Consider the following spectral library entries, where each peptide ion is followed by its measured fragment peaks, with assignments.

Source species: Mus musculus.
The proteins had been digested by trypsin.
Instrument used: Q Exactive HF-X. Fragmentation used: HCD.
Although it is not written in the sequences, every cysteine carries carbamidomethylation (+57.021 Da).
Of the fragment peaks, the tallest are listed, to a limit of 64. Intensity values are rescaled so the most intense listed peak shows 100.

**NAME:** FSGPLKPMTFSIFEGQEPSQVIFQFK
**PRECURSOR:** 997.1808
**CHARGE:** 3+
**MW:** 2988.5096
101.072 9% "immonium Q" | 120.081 47% "immonium F" | 129.103 30% "y1-H2O+" | 136.076 16% | 147.113 10% "y1+" | 173.131 6%
175.119 11% | 186.087 9% "int GQ" | 199.180 8% | 258.110 8% "int QE" | 261.159 6% "int IF" | 277.117 13% "int FE"
294.181 17% "y2+" | 297.120 7% "int EGQ-H2O" | 303.918 41% | 303.961 9% | 315.131 11% "int EGQ" | 422.242 11% "y3+"
502.267 8% "b5+" | 524.277 6% | 546.232 7% | 547.309 27% "y9++" | 569.311 38% "y4+" | 588.298 16% "b11-H2O++"
591.244 8% | 597.811 9% | 630.362 13% "b6+" | 630.847 7% | 638.320 7% | 644.845 9% "b12-H2O++"
682.388 26% "y5+" | 776.465 15% | 781.448 15% "y6+" | 797.405 8% | 800.426 9% | 909.509 7% "y7+"
920.723 6% | 948.960 15% "b17++" | 959.499 8% "b9+" | 965.501 7% | 979.494 7% | 999.494 7%
1011.151 8% | 1052.539 8% | 1073.554 7% | 1077.583 8% | 1081.012 9% | 1081.534 16%
1093.605 100% "y9+" | 1106.577 9% "b10+" | 1164.034 7% | 1175.583 17% "b11-H2O+" | 1182.084 8% | 1193.316 9%
1193.602 21% "b11+" | 1222.631 17% "y10+" | 1223.649 8% | 1224.585 8% | 1245.071 8% | 1283.325 9%
1306.689 23% "b12+" | 1407.727 15% "y12+" | 1454.772 9% | 1778.128 7%
//
Reliability: 0.99